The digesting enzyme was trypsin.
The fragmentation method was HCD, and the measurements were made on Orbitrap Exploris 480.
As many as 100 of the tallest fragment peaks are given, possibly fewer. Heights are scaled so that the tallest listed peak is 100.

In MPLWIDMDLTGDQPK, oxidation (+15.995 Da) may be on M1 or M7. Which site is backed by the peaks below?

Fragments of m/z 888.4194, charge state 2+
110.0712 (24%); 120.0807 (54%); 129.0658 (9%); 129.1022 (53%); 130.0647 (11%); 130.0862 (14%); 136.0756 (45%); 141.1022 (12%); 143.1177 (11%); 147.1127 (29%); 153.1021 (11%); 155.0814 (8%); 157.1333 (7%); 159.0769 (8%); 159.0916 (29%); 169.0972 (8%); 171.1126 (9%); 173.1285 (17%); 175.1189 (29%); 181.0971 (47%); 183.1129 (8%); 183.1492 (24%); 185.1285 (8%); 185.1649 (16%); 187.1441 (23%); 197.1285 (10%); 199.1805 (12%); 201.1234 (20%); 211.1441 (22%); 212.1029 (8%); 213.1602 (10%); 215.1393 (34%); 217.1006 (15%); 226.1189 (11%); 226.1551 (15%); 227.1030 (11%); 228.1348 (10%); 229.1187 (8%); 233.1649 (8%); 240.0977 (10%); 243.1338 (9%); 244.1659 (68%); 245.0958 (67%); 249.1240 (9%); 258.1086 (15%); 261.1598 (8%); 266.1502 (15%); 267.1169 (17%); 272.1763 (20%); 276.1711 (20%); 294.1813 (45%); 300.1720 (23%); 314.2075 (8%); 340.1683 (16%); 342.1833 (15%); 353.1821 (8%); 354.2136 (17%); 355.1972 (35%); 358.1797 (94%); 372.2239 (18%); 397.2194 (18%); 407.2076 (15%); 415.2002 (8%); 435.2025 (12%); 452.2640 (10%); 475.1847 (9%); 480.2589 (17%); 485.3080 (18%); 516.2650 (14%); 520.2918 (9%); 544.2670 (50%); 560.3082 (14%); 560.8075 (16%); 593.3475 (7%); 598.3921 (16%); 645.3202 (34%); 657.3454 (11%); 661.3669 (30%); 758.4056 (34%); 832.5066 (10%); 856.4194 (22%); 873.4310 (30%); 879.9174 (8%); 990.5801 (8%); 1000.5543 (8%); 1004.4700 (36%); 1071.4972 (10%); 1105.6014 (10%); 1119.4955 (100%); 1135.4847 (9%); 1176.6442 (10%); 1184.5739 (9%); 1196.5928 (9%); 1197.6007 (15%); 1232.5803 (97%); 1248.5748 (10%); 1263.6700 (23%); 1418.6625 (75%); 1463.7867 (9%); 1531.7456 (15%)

Evidence: b3 at 358.1797, y10 at 1119.4955 and y12 at 1418.6625. Fits M1. Does not fit M7. The modification resides on M1; written in full, M[+15.9949]PLWIDMDLTGDQPK.

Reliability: very strong
Ion assignments:
y1 147.1127
y2 244.1659
y3 372.2239
y6 645.3202
y7 758.4056
y8 873.4310
y9 1004.4700
y10 1119.4955
y12 1418.6625
y13 1531.7456
b2 245.0958
b3 358.1797
b5 657.3454
b10 1232.5803
y1-H2O 129.1022
y1-NH3 130.0862
y2-H2O 226.1551
y3-H2O 354.2136
y3-NH3 355.1972
b2-CH4SO 181.0971
b3-CH4SO 294.1813
b3-H2O 340.1683
b4-CH4SO 480.2589
b5-CH4SO 593.3475
a2 217.1006
p-CH4SO++ 856.4194
TG internal 159.0769
PL-CO internal 183.1492
LT-CO internal 187.1441
LT-H2O internal 197.1285
ID-CO internal 201.1234
PL internal 211.1441
LT internal 215.1393
QP internal 226.1189
ID internal 229.1187
LW-CO internal 272.1763
LW internal 300.1720
WID internal 415.2002
IDMD internal 475.1847
imm W 159.0916